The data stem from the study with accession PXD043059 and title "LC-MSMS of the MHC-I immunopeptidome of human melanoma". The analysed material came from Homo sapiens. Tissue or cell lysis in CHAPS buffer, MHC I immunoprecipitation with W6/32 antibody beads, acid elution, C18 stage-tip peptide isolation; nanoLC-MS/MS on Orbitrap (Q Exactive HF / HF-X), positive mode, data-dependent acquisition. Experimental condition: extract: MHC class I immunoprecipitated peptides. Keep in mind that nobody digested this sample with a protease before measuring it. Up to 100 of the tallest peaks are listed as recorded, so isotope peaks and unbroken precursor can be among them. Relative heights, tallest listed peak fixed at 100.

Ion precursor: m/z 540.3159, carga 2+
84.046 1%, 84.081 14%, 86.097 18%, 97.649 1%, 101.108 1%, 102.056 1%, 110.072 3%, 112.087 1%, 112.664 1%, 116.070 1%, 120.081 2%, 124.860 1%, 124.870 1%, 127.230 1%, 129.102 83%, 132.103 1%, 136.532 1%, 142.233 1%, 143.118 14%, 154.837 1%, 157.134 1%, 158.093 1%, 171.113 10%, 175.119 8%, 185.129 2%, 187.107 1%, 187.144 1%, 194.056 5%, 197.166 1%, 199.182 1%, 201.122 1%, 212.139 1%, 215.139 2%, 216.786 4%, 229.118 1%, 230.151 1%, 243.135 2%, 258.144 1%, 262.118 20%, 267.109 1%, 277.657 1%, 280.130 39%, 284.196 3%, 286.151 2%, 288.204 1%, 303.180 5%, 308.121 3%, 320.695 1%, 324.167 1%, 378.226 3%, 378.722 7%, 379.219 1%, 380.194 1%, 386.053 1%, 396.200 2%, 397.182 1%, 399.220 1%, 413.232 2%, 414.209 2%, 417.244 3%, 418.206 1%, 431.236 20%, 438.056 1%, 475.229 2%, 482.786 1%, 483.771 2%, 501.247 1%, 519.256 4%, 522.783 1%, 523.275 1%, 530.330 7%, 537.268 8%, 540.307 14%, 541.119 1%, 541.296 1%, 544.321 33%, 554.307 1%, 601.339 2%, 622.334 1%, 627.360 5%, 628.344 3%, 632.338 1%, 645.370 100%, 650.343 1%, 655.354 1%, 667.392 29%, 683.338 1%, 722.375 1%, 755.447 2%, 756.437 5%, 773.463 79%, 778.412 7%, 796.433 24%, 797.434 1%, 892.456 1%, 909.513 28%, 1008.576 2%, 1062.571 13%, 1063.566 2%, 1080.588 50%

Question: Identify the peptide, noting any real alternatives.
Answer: {"AVIEHLERL": "high, 99%"}

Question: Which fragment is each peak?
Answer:
y1 132.103
y2 288.204
y3 417.244
y4 530.330
y5 667.392
y6 796.433
y7 909.513
y8 1008.576
b2 171.113
b3 284.196
b4 413.232
y6-H2O 778.412
b6-H2O 645.370
a2 143.118
int. IEH 380.194
immonium E-H2O 84.046
immonium L/I 86.097
immonium E 102.056
immonium H 110.072
immonium R-NH3 112.087
y6 isotope 797.434

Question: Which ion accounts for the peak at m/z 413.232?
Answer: The m/z 413.232 peak is b4, meaning the first 4 residues (AVIE), charge 1+.

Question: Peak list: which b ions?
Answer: b2, b3 and b4.